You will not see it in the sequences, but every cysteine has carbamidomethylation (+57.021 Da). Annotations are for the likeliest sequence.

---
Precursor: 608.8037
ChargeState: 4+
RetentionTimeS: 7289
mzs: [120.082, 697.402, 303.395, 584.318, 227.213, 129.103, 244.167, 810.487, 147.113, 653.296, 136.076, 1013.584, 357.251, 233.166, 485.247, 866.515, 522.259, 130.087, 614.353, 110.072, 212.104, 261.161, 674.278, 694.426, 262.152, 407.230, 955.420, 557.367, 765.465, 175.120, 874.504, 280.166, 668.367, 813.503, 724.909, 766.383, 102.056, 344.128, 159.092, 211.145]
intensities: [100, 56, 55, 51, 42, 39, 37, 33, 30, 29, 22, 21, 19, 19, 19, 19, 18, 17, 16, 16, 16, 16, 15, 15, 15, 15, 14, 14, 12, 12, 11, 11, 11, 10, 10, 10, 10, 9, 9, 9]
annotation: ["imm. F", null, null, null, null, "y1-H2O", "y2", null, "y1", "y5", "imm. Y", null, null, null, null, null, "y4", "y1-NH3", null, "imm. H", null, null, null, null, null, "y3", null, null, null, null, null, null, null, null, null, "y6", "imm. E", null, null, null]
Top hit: LDHIDKETLENFPNIMDYPK
Posterior probability: 90%
Molecular formula: C109H166N26O35S
Theoretical neutral mass: 2431.1730 Da
Backbone bonds with an ion: 6 of 19
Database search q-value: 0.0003
Source protein: Large ribosomal subunit protein uL13m (mRpL13, Q9VJ38)
Position in protein: 154-173
Probably mixed in: RNDVVILFTAHSLPLK [z=3] - y3 357.251, b4 485.247, y5 557.367, b5 584.318, y6 694.426, b6 697.402, y7 765.465, b7 810.487, y8 866.515, y9 1013.584

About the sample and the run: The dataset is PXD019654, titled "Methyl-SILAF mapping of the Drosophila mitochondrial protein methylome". The sample material stems from Drosophila melanogaster. Proteolytic enzyme: trypsin. Which fragmentation method? HCD.